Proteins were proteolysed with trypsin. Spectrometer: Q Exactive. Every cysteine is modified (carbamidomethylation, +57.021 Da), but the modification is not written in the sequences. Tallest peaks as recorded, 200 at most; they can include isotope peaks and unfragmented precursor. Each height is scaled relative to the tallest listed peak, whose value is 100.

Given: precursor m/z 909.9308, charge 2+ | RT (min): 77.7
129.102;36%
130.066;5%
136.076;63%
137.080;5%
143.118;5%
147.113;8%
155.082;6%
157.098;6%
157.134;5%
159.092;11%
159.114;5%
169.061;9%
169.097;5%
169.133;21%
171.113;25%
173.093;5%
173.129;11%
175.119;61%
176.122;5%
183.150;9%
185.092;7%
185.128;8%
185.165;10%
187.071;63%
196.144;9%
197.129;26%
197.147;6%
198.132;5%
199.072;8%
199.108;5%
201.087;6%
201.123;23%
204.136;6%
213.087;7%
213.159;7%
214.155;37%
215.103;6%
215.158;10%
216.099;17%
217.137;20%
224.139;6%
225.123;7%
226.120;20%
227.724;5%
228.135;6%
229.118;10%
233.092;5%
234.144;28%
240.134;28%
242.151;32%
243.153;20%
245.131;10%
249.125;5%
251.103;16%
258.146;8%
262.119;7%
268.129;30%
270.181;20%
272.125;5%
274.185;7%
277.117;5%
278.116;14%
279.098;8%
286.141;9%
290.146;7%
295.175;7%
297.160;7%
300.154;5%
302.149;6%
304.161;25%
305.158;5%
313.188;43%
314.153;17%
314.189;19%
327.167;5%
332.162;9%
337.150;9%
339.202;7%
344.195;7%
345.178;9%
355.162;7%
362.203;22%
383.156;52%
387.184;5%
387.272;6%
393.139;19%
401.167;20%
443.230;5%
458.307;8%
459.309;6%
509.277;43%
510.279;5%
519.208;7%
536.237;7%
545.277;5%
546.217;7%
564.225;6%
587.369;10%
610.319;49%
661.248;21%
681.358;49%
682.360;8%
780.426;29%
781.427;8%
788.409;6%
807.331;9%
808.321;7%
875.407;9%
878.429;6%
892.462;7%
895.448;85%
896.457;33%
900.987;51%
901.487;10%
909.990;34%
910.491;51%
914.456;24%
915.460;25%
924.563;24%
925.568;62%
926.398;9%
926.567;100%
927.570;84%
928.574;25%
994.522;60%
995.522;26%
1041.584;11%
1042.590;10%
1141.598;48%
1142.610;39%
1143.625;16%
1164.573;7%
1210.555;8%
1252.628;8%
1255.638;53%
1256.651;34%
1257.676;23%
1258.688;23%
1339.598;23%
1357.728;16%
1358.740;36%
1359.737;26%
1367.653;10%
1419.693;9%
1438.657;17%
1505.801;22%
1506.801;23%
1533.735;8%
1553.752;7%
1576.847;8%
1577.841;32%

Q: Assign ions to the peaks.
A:
y1 +K 147.11
y2 +S 234.14
y3 +Q 362.20
y4 +F 509.28
y5 +T 610.32
y6 +A 681.36
y7 +V 780.43
y8 +D 895.45
y9 +V 994.52
y10 +F 1141.60
y11 +N 1255.64
y13 +DY 1533.74
b2 +EG 187.07
b3 +V 286.14
b4 +D 401.17
b5 +Y 564.23
y1-H2O 129.10
y3-H2O 344.20
y3-NH3 345.18
y8-NH3 878.43
b2-H2O 169.06
b3-H2O 268.13
b4-H2O 383.16
b5-H2O 546.22
b6-NH3 661.25
b7-H2O 807.33
b7-NH3 808.32
a3 258.15
a5 536.24
int(GVD) 272.13
int(DYN) 393.14
Y immonium 136.08
Y immonium 13C 137.08
y4 13C 510.28
y6 13C 682.36
y7 13C 781.43
y8 13C 896.46
y9 13C 995.52
y10 13C 1142.61
y11 13C 1256.65

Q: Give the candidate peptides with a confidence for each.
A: EGVDYNFVDVATFQSK (99%)

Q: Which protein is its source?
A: Guanylate kinase (gmk, Q1D3A6), residues 54 to 69.

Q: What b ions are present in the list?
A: b2, b3, b4 and b5.